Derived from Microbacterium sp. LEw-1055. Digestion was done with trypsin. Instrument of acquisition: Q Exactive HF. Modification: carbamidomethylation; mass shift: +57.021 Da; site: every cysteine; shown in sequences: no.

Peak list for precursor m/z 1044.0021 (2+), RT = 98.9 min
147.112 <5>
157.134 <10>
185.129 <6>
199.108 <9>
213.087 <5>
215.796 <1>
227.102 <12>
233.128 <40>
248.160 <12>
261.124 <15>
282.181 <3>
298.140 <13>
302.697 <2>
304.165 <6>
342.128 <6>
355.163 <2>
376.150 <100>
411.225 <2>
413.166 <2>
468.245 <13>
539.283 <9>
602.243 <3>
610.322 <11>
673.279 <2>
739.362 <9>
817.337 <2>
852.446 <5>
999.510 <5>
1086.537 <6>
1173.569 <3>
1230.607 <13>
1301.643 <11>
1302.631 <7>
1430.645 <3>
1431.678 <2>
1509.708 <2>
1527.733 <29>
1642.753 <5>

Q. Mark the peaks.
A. y_1 = 147.112, y_2 = 248.160, y_3 = 411.225, y_4 = 468.245, y_5 = 539.283, y_6 = 610.322, y_7 = 739.362, y_8 = 852.446, y_9 = 999.510, y_10 = 1086.537, y_11 = 1173.569, y_12 = 1230.607, y_13 = 1301.643, y_15 = 1527.733, y_16 = 1642.753, b_2 = 185.129, b_3 = 282.181, y_15-H2O = 1509.708, a_2 = 157.134, internal PE-CO = 199.108, internal DP = 213.087, internal PE = 227.102, internal PY-CO = 233.128, internal PY = 261.124, internal PEA = 298.140, internal DPE = 342.128, internal PEAG = 355.163, internal PYD = 376.150, internal DPEA = 413.166, internal PYDPE = 602.243, internal PYDPEA = 673.279

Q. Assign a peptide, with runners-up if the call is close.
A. ALPYDPEAGSSFLEAAGYTK, 99%

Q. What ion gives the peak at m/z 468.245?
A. At m/z 468.245 the ion is y_4, which denotes the last 4 residues (GYTK), charge 1+.

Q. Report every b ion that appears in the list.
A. b2 and b3.

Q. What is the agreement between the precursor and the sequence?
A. The mass error is +0.1 ppm, as the calculated m/z is 1044.0020.